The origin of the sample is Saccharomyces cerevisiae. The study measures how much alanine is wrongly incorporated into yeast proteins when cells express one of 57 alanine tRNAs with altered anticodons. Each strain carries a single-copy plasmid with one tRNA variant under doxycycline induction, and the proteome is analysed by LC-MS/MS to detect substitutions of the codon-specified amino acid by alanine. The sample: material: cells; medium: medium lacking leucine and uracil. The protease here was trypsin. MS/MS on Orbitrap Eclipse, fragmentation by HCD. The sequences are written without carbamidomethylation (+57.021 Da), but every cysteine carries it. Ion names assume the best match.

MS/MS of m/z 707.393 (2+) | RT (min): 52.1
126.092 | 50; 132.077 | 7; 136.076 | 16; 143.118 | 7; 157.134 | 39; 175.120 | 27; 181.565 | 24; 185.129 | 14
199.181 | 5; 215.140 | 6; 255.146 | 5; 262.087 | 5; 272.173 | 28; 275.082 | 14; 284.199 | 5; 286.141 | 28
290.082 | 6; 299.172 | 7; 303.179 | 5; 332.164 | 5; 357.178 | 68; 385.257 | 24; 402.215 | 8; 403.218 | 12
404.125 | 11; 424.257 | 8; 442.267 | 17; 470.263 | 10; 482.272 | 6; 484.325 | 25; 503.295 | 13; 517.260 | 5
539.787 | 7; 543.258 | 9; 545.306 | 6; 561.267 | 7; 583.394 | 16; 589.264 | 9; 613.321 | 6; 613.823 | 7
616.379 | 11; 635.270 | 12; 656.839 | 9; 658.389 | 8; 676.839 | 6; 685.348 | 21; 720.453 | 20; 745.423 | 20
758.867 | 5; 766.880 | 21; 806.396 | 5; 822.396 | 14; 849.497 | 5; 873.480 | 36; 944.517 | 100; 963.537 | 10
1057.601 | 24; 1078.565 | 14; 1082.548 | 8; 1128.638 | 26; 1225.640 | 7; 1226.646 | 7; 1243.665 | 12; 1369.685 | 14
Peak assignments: 175.120 is y1+ +R | 303.179 is y2+ +Q | 503.295 is y4+ +SL | 616.379 is y5+ +L | 745.423 is y6+ +E | 873.480 is y7+ +Q | 944.517 is y8+ +A | 1057.601 is y9+ +I | 1128.638 is y10+ +A | 1243.665 is y11+ +D | 286.141 is b2+ +K[Acetyl]D | 357.178 is b3+ +A | 470.263 is b4+ +I | 1226.646 is y11-NH3+ | 613.823 is y11-NH3++ | 143.118 is a1+ | 442.267 is a4+ | 157.134 is int. AI-CO | 185.129 is int. AI | 126.092 is imm K(ac)-NH3
Likeliest peptide: K[Acetyl]DAIAQELSLQR (confident)
Modifications: acetylation on K1
Molecular formula: C60H104N18O21
Theoretical neutral mass: 1412.7623 Da
Explained intensity: 52%
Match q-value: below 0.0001
Protein match: Prefoldin subunit 4 (GIM3, P53900)
Species: Saccharomyces cerevisiae
Observed mass: 1412.771 Da